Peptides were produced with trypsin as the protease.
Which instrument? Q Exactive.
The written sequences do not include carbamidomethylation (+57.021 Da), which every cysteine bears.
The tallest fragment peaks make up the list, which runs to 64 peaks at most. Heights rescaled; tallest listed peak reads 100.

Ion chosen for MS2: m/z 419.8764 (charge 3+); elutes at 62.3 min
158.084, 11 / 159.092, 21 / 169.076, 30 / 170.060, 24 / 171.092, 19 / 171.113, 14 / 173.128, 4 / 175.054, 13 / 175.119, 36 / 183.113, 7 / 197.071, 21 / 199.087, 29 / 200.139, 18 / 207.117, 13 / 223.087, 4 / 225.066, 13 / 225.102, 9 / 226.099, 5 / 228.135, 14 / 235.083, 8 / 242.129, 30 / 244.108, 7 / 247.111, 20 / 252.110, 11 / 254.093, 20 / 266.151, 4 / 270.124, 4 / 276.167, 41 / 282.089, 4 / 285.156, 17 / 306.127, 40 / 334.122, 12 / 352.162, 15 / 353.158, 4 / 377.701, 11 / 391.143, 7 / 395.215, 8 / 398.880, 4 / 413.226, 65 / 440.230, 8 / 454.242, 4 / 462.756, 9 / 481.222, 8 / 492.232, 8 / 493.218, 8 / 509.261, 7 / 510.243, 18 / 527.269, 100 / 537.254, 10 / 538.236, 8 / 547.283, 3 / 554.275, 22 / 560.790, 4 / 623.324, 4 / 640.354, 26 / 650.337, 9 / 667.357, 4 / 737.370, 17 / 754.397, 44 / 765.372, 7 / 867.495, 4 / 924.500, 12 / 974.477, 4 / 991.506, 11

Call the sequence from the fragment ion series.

Precursor record: m/z 419.8764 | charge 3+ | neutral mass 1256.607 Da.

y ions: C-terminus first, starting mass water plus a proton (19.018):
y1 175.119: +156.101 = R
y2 276.167: +101.048 = T
y3 413.226: +137.059 = H
y4 527.269: +114.043 = N
y5 640.354: +113.085 = L/I
y6 754.397: +114.043 = N
y8 924.500: +170.103 = a gap, perhaps A + V, or G + L/I
Remainder from the last y ion to MH+: 333.11 = a gap, perhaps M(+15.99) + W

Take a proton (1.007) as the start and read the b series from the N-terminus:
b2 334.122: +333.115 = a gap, perhaps M(+15.99) + W
b3 391.143: +57.021 = G

Joining the ladders at b 391.143 and y 754.397: 113.08 = L/I

Together the steps give <333.115>GLNLNHTR, with each open stretch written as its mass. L stands for leucine or isoleucine, which have the same mass.

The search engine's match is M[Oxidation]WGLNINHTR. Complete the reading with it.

333.115 Da is M[Oxidation]W, whose residues add up to 333.115.
The whole peptide comes to 1256.608 Da, against 1256.607 measured.

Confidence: 0.99
Peak labels: 527.269 is y4, 413.226 is y3, 754.397 is y6, 276.167 is y2, 306.127 is a2, 175.119 is y1, 640.354 is y5, 554.275 is b5-CH4SO, 159.092 is imm W, 510.243 is y4-NH3, 200.139 is int. LN-CO, 737.370 is y6-NH3, 285.156 is int. GLN, 228.135 is int. LN, 171.113 is int. GL, 207.117 is y3^2+, 334.122 is b2, 924.500 is y8, 377.701 is y6^2+, 252.110 is int. NH, 462.756 is y8^2+, 440.230 is b4-CH4SO, 395.215 is y3-H2O, 244.108 is int. WG, 391.143 is b3, 509.261 is y4-H2O, 270.124 is b2-CH4SO, 623.324 is y5-NH3, 667.357 is b6-CH4SO, 454.242 is y8-NH3^2+, 353.158 is int. NHT, 547.283 is y9-NH3^2+